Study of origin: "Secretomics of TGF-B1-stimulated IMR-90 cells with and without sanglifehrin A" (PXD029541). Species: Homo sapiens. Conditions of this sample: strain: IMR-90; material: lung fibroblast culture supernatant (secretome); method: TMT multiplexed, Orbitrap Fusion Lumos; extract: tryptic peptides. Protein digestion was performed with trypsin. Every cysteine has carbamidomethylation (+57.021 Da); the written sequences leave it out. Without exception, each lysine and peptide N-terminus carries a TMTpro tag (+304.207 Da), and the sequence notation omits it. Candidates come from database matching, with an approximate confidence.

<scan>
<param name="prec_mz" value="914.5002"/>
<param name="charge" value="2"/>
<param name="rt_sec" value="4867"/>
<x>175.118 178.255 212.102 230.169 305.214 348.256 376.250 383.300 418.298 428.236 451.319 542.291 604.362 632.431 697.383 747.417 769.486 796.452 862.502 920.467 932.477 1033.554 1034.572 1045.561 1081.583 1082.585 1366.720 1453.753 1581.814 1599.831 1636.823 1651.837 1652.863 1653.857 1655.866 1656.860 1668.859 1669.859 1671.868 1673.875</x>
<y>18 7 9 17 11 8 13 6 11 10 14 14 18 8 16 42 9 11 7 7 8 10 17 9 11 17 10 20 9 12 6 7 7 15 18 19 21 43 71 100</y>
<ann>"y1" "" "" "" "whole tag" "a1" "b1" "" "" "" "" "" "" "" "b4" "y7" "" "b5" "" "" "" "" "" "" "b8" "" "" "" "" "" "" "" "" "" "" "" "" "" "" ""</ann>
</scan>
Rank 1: ASFSVLGDILGSAMR
Certainty: 0.90
Monoisotopic mass: 1826.9885 Da
Error: -1.5 ppm
Protein match: Alpha-2-macroglobulin (A2M, Q7SIH1)
Protein positions: 983-997
Taxon: Bos taurus
Observed mass: 1826.986 Da
Residues whose order the peaks leave open: S2-S4, L6-D8, I9-M14